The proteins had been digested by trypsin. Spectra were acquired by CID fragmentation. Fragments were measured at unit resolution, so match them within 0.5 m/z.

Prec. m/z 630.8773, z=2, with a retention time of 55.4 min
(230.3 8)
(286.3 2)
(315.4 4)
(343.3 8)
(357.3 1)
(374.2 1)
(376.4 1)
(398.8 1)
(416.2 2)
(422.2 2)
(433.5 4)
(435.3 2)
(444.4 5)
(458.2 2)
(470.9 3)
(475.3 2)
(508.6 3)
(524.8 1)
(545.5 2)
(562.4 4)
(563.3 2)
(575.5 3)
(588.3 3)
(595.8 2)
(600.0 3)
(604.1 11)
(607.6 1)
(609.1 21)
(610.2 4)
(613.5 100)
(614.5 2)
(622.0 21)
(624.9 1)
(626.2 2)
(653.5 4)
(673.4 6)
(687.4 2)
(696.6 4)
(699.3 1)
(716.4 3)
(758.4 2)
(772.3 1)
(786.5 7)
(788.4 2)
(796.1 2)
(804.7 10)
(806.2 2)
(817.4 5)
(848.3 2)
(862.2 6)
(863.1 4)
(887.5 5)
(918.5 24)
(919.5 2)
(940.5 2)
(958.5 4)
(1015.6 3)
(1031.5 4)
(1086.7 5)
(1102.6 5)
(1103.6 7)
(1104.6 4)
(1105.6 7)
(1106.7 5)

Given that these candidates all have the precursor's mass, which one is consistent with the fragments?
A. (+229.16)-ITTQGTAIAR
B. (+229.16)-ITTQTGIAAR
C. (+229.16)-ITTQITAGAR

C
Matches among the b and y ions: 10 for A, 10 for B and 15 for C.

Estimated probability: 0.99
Assignments: 343.3 = b1 | 374.2 = y4 | 444.4 = b2 | 475.3 = y5 | 545.5 = b3 | 588.3 = y6 | 622.0 = precursor-H2O^2 | 673.4 = b4 | 716.4 = y7 | 786.5 = b5 | 817.4 = y8 | 887.5 = b6 | 918.5 = y9 | 919.5 = y9 13C | 958.5 = b7 | 1015.6 = b8 | 1086.7 = b9